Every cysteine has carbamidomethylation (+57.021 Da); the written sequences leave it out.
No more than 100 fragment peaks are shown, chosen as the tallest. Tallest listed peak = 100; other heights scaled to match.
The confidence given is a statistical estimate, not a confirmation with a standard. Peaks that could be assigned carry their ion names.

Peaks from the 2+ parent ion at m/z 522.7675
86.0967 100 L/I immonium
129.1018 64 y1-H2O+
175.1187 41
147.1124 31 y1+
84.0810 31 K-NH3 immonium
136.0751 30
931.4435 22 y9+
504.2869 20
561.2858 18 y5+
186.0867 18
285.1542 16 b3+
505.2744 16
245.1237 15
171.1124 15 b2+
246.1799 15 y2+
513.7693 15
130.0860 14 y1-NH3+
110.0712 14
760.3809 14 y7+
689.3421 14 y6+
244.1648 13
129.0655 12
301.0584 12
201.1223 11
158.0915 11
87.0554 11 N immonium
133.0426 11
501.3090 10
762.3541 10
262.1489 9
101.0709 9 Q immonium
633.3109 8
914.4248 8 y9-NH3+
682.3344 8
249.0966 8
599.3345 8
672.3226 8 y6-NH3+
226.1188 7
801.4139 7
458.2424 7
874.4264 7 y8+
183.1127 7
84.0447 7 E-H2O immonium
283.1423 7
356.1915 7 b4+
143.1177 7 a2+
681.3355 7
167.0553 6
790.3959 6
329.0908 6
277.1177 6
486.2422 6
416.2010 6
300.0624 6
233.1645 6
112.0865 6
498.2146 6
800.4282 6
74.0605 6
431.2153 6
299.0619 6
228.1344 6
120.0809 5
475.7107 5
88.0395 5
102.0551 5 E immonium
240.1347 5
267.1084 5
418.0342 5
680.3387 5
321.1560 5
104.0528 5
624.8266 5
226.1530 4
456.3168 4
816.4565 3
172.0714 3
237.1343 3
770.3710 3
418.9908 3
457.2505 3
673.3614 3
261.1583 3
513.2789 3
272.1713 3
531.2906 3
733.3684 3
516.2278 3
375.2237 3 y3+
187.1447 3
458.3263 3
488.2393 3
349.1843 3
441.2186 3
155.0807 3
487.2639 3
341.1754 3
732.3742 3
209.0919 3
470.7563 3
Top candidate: IGNAQGEEVK (prob. 0.99)
Calculated monoisotopic mass: 1043.5247 Da
Precursor error: -4.1 ppm
Explained intensity: 43%
Cleavages seen: 8 of 9
Observed mass: 1043.520 Da
Residues the ladder does not order: G6-E7

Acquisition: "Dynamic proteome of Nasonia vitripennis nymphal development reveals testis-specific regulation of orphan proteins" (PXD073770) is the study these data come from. Taxon: Nasonia vitripennis. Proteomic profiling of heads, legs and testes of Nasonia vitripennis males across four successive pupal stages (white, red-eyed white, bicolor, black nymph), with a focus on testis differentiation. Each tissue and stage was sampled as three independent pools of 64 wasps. Proteins were proteolysed with trypsin. Instrument of acquisition: Q Exactive HF.